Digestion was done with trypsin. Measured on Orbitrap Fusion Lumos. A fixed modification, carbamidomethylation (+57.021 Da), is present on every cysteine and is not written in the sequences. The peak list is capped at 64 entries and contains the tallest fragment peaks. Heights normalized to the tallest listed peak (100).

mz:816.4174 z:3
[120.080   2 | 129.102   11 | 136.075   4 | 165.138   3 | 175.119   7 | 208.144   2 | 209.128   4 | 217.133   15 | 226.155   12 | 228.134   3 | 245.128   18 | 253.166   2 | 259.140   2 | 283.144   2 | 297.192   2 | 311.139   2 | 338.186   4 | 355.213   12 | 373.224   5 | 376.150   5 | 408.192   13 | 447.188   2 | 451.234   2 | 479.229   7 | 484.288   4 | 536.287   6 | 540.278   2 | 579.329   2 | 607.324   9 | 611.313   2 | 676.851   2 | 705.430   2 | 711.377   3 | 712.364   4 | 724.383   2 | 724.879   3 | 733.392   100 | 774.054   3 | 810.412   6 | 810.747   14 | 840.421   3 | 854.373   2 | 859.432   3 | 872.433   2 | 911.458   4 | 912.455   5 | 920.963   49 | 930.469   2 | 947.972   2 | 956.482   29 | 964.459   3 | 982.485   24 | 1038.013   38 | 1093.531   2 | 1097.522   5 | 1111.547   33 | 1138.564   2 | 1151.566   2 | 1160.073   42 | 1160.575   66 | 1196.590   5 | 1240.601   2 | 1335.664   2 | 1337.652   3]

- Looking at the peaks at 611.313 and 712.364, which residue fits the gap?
  The distance between the peaks is 101.051, which fits the residue mass of threonine (T), 101.048.

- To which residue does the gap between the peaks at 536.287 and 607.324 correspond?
  gap=71.037; residue=alanine (A); residue mass=71.037

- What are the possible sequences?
  KPFYAPYDIRVDAAQTATYTR
Conf.: 99%

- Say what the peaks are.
  imm F 120.080
imm Y 136.075
y1 175.119
b2-H2O 208.144
b2-NH3 209.128
internal PF-CO 217.133
b2 226.155
internal PF 245.128
y2-NH3 259.140
internal FY-CO 283.144
internal FY 311.139
b3-H2O 355.213
b3 373.224
internal PYD 376.150
internal PFY 408.192
internal APYD 447.188
internal PFYA 479.229
internal DIRV 484.288
b4 536.287
y4 540.278
a5 579.329
b5 607.324
y5 611.313
y12 2+ 676.851
y6 712.364
y13-NH3 2+ 724.879
precursor-H2O 3+ 810.412
precursor-NH3 3+ 810.747
y7 840.421
b15-H2O 2+ 859.432
y15 2+ 872.433
y8 911.458
y16-NH3 2+ 912.455
y16 2+ 920.963
y17-NH3 2+ 947.972
y17 2+ 956.482
b8-H2O 964.459
y18 2+ 1038.013
y10 1097.522
y19 2+ 1111.547
y20-NH3 2+ 1151.566
y20 2+ 1160.073
y20 2+ iso1 1160.575
y11 1196.590
y12-NH3 1335.664

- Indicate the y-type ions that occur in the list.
  y1, y4, y5, y6, y7, y8, y10, y11, y12, y15, y16, y17, y18, y19 and y20.

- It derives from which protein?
  Uncharacterized protein (CTM62_06040, A0A2D3L6W5), residues 904 to 924; it is shared, with other genes numbering 2.

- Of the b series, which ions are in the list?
  b2, b3, b4 and b5.

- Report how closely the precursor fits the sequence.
  Using the theoretical m/z of 816.4166, one obtains an error of +0.9 ppm.